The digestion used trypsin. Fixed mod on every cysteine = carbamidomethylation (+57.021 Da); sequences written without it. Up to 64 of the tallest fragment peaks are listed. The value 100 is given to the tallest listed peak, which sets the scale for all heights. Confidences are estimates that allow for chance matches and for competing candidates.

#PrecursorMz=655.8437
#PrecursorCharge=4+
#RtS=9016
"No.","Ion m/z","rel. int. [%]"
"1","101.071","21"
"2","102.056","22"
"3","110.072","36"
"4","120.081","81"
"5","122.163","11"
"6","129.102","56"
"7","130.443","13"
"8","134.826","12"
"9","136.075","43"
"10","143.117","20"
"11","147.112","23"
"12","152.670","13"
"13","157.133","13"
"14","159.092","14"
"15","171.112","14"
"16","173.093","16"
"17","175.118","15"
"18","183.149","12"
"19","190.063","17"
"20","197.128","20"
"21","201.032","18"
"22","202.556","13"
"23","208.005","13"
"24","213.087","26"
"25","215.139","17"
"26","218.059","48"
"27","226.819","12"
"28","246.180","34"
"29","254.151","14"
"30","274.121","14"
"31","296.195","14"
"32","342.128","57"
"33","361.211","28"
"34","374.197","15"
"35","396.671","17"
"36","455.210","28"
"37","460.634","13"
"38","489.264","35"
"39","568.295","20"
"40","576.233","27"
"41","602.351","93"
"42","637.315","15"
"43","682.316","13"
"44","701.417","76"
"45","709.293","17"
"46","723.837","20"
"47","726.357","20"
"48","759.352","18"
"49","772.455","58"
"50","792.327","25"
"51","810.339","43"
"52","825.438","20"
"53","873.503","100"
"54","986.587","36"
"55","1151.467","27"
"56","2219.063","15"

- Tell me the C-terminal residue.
  K, that is, lysine.

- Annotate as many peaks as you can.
  147.112 y1, 246.180 y2, 361.211 y3, 489.264 y4, 602.351 y5, 701.417 y6, 772.455 y7, 873.503 y8, 986.587 y9, 218.059 b2, 709.293 b6, 810.339 b7, 1151.467 b10, 576.233 b10^2, 129.102 y1-18, 792.327 b7-18, 396.671 b7-18^2, 723.837 b13-18^2, 759.352 b14-18^2, 190.063 a2, 143.117 int AV-28, 171.112 int AV, 173.093 int TA, 197.128 int LT-18, 213.087 int PD, 215.139 int LT, 342.128 int PDE, 455.210 int PDEL, 568.295 int PDELL, 101.071 imm Q, 102.056 imm E, 120.081 imm F

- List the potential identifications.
  GCFKDTTPDELLSAVLTAVLQDVK
Estimated probability: 99%

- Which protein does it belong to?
  3-ketoacyl-CoA thiolase B, peroxisomal (Acaa1b, Q8VCH0), residues 54 to 77.